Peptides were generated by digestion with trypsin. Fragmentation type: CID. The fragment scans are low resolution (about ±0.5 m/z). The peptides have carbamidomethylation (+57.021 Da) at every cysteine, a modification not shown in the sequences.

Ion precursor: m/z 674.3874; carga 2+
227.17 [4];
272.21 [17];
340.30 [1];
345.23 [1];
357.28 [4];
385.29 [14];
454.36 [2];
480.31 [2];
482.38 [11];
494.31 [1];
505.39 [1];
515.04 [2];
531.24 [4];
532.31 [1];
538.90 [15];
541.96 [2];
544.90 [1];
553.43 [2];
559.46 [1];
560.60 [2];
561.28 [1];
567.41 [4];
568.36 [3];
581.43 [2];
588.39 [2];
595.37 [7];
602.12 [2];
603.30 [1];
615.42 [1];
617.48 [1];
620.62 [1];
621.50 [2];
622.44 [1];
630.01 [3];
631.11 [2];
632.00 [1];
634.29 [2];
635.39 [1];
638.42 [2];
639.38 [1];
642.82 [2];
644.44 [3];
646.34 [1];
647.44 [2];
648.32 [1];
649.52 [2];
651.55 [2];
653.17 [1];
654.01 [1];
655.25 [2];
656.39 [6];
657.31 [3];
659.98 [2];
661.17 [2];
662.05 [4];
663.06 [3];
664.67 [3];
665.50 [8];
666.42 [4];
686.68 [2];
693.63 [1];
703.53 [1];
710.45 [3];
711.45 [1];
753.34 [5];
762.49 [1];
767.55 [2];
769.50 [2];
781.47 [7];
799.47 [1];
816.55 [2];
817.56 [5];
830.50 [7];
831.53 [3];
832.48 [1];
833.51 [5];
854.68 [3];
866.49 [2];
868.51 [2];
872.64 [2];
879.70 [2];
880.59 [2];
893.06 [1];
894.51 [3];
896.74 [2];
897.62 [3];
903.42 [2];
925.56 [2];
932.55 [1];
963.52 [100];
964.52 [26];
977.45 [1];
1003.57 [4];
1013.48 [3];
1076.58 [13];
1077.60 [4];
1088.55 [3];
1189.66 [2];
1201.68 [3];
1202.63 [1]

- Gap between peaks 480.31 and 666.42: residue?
  Between the peaks lies a gap of 186.11, matching tryptophan (W), for which the residue mass is 186.08.

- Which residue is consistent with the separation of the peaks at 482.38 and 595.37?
  With a residue mass of 113.08, leucine or isoleucine (L/I) matches the gap of 112.99.

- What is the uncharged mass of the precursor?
  The value is 1346.760 Da, the product of (m/z − 1.00728) and 2.

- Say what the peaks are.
  272.21 b3 | 357.28 a4 | 385.29 b4 | 480.31 y4 | 482.38 b5 | 538.90 y9(2+) | 567.41 a6 | 595.37 b6 | 666.42 y5 | 753.34 y6 | 866.49 y7 | 897.62 a9 | 963.52 y8 | 964.52 y8 isotope | 1076.58 y9 | 1077.60 y9 isotope | 1088.55 b10 | 1201.68 b11 | 1202.63 b11 isotope

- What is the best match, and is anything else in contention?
  SAILPISWGYIK - firm